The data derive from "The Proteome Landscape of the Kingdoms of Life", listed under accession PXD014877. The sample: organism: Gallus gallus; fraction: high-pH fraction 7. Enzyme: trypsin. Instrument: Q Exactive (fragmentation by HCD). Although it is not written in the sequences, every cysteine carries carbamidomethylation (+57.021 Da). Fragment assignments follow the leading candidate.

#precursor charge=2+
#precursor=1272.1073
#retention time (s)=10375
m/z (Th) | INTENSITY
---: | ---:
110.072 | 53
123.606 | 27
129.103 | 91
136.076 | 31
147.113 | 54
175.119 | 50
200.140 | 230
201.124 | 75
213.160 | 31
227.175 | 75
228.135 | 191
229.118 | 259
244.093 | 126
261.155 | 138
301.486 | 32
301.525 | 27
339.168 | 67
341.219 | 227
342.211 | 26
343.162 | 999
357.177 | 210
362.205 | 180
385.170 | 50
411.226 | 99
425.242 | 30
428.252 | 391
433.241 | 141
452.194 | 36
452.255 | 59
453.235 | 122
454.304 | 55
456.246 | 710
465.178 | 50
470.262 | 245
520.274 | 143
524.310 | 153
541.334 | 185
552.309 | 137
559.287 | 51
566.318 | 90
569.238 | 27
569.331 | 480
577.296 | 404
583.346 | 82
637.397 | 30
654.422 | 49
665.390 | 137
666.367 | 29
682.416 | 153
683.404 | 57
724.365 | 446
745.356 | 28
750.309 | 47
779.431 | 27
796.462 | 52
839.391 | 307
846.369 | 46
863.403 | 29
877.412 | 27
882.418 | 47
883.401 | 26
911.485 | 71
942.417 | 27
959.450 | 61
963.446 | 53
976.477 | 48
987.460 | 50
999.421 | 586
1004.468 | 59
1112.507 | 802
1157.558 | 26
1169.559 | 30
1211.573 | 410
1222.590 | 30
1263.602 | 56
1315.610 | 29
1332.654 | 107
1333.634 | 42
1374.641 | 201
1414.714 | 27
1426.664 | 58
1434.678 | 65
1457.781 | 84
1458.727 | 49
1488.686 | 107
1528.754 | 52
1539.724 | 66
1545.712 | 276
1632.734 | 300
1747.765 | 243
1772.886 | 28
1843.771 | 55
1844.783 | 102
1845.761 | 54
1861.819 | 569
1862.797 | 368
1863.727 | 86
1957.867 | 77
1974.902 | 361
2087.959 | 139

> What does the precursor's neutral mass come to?
2542.200 Da, from (m/z − 1.00728) × 2.

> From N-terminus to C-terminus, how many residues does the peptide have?
23 amino acid residues.

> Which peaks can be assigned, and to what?
147.113,y1
261.155,y2
362.205,y3
433.241,y4
520.274,y5
577.296,y6
724.365,y7
839.391,y8
999.421,y9
1112.507,y10
1211.573,y11
1374.641,y12
1488.686,y13
1545.712,y14
1632.734,y15
1747.765,y16
1861.819,y17
1974.902,y18
2087.959,y19
1222.590,y22^2+
229.118,b2
343.162,b3
456.246,b4
569.331,b5
682.416,b6
796.462,b7
911.485,b8
1332.654,b12
129.103,y1-H2O
559.287,y6-H2O
1844.783,y17-NH3
1957.867,y18-NH3
552.309,b5-NH3
665.390,b6-NH3
779.431,b7-NH3
1315.610,b12-NH3
201.124,a2
428.252,a4
541.334,a5
654.422,a6
1263.602,precursor-NH3^2+
200.140,internal NI-CO
213.160,internal VL
227.175,internal IL
228.135,internal NI
244.093,internal EN
339.168,internal ENI-H2O
341.219,internal NIL
357.177,internal ENI
454.304,internal NILL
470.262,internal ENIL
136.076,imm. Y

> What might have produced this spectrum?
VENILLNDSGNYVLCDFGSATNK
Estimated confidence: very high

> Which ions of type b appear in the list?
b2, b3, b4, b5, b6, b7, b8 and b12.

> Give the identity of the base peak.
mz=343.162; ion=b3; description=the first 3 residues (VEN), charge 1+